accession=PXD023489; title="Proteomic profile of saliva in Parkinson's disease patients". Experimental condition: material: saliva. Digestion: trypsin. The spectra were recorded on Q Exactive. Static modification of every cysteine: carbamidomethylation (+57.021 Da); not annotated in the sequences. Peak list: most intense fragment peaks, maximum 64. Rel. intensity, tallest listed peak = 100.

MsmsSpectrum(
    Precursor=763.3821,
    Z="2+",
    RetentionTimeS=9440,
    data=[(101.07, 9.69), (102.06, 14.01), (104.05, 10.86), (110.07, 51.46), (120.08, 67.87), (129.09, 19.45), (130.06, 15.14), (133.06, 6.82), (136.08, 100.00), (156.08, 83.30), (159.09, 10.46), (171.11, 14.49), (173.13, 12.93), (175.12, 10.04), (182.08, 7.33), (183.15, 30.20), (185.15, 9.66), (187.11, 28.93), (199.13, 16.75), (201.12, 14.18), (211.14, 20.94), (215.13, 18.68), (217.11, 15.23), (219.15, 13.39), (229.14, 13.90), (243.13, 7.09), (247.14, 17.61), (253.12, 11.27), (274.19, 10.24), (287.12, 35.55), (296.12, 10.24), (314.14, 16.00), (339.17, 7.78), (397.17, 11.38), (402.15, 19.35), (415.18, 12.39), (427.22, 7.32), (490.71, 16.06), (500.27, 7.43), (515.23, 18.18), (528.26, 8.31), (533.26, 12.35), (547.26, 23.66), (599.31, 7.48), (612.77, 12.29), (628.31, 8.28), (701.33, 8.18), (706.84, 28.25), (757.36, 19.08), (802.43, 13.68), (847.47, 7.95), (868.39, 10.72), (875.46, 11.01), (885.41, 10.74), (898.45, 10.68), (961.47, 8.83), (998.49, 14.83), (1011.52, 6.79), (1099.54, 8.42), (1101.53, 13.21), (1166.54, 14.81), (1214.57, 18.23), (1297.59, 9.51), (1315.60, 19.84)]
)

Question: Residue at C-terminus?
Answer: The residue is histidine (H).

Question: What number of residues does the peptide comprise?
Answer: 13 residues in total.

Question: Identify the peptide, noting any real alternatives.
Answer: LPTDTLQELLDMH
How sure: 99%

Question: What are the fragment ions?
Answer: {"101.07": "imm. Q", "102.06": "imm. E", "104.05": "imm. M", "110.07": "imm. H", "156.08": "y1", "183.15": "a2", "211.14": "b2", "287.12": "y2", "296.12": "int. PTD-H2O", "314.14": "int. PTD", "402.15": "y3", "415.18": "int. PTDT", "427.22": "b4", "500.27": "a5", "515.23": "y4", "528.26": "b5", "628.31": "y5", "706.84": "y12++", "757.36": "y6", "868.39": "y7-NH3", "885.41": "y7", "898.45": "b8", "998.49": "y8", "1011.52": "b9", "1099.54": "y9", "1214.57": "y10", "1297.59": "y11-H2O", "1315.60": "y11"}

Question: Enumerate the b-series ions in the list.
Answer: b2, b4, b5, b8 and b9.

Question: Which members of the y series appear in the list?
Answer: y1, y2, y3, y4, y5, y6, y7, y8, y9, y10, y11 and y12.

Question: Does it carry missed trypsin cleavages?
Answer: No site was missed.